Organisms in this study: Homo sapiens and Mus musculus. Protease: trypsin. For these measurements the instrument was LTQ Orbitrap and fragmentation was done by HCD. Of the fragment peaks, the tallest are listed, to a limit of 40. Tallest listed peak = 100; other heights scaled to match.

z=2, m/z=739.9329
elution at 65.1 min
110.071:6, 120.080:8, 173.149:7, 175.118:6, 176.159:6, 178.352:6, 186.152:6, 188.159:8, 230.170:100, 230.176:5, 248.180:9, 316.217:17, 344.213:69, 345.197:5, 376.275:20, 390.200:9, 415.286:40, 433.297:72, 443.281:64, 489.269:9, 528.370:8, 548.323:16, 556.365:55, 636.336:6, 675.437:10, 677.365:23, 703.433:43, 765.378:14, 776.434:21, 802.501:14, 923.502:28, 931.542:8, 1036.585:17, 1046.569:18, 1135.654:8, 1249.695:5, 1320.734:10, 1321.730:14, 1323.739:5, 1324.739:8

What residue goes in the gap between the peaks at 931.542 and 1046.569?
For a gap of 115.027, the match is aspartate (D), with residue mass 115.027.

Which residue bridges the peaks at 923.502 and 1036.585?
Spacing 113.083 -> leucine or isoleucine (L/I), residue mass 113.084.

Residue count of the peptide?
A total of 9 residues.

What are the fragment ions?
y1 +K(tmt) 376.275; y2 +G 433.297; y3 +D 548.323; y4 +E 677.365; y5 +V 776.434; y6 +F 923.502; y7 +L 1036.585; y8 +V 1135.654; b1 +(tmt)-N 344.213; b2 +V 443.281; b3 +L 556.365; b4 +F 703.433; b5 +V 802.501; b6 +E 931.542; b7 +D 1046.569; a1 316.217; a2 415.286; a3 528.370; a4 675.437; int. LFVE 489.269; Imm-F 120.080; tag ion 230.170

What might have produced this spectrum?
(tmt)-NVLFVEDGK(tmt) (firm, 99%)

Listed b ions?
b1, b2, b3, b4, b5, b6 and b7.

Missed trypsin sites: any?
The peptide contains none.

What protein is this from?
AP-2 complex subunit beta (AP2B1, P63010, Homo sapiens), residues 823 to 831; number of other genes with the same peptide: 1.

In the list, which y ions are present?
y1, y2, y3, y4, y5, y6, y7 and y8.